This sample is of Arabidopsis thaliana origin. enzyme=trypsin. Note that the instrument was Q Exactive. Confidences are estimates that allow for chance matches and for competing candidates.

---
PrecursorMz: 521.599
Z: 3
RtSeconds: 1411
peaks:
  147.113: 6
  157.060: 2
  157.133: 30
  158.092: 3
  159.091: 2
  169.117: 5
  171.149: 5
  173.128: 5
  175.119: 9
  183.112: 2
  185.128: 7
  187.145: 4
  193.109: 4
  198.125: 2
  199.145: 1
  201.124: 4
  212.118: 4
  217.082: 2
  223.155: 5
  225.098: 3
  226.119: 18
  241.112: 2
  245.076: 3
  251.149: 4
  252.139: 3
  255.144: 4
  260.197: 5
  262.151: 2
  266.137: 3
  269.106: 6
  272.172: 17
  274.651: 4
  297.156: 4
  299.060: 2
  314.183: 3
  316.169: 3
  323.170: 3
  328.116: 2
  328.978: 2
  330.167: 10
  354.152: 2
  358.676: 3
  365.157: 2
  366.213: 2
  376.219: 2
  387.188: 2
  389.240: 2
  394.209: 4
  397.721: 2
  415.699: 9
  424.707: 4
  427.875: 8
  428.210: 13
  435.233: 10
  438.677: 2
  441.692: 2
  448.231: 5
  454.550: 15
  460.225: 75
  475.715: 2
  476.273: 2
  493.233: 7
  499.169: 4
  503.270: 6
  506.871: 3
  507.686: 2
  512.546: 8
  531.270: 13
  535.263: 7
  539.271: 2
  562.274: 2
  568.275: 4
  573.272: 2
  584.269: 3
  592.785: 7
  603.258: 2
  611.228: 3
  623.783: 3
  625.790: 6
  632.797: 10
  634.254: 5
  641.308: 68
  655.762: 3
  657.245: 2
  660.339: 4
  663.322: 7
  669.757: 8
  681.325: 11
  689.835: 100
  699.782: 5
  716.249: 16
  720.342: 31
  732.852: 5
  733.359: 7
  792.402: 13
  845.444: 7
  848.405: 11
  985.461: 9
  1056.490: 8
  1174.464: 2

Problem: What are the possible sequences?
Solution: AIPPQAHQGGASWSR (0.99)

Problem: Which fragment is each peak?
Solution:
mz,ion
157.133,a2
158.092,y1-17
159.091,imm(W)
175.119,y1
185.128,b2
198.125,int PQ-28
226.119,int PQ
262.151,y2
297.156,int PQA
323.170,int PPQ
394.209,int PPQA
415.699,y8-18^2
424.707,y8^2
427.875,y12^3
448.231,y3
460.225,y13^3
493.233,y9^2
531.270,int PPQAH
535.263,y4
562.274,int PQAHQ
584.269,y11-17^2
592.785,y11^2
632.797,y12-17^2
641.308,y12^2
663.322,y6
681.325,y13-17^2
689.835,y13^2
720.342,y7
848.405,y8
985.461,y9
1056.490,y10